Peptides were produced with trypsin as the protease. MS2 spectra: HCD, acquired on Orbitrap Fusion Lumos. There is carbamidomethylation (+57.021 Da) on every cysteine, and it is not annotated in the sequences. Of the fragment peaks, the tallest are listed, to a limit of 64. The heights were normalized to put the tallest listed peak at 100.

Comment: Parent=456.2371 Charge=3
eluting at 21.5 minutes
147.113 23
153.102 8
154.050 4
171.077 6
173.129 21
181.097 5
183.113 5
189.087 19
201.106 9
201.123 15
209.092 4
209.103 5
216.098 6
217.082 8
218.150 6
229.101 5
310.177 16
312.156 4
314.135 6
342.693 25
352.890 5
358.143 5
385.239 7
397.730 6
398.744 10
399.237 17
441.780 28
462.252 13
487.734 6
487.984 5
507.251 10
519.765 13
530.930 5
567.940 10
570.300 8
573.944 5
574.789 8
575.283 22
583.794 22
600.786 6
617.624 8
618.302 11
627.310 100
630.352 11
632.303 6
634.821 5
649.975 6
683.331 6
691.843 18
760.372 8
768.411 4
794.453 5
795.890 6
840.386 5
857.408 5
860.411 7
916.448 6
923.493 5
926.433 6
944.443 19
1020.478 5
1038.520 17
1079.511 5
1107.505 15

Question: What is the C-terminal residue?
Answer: Lysine [K].

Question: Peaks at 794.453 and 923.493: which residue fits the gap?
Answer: That is a gap of 129.040, so it matches glutamate (E) (residue mass 129.043).

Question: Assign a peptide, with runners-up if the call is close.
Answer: {"LSQDEGRGTLYK": "99%"}

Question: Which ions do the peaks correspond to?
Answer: {"y1": 147.113, "a2": 173.129, "b2-H2O": 183.113, "b2": 201.123, "int SQ": 216.098, "y2": 310.177, "b3-NH3": 312.156, "y7(2+)": 397.730, "y8(2+)": 462.252, "y9(2+)": 519.765, "y10-H2O(2+)": 574.789, "y10-NH3(2+)": 575.283, "y10(2+)": 583.794, "y11-H2O(2+)": 618.302, "y11(2+)": 627.310, "y7": 794.453, "a9": 916.448, "y8": 923.493, "b9-H2O": 926.433, "b9": 944.443, "y9": 1038.520}

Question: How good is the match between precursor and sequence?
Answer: The calculated value is m/z 456.2369, and the resulting error is +0.5 ppm.

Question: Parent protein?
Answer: Pleckstrin homology domain-containing family A member 5 (PLEKHA5, Q9HAU0, Homo sapiens), residues 616 to 627.

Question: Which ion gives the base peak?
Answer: The annotation at m/z 627.310 is y11(2+), which stands for the last 11 residues (SQDEGRGTLYK), charge 2+.

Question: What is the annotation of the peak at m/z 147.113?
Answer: The signal at m/z 147.113 is annotated y1: the last residue (K), charge 1+.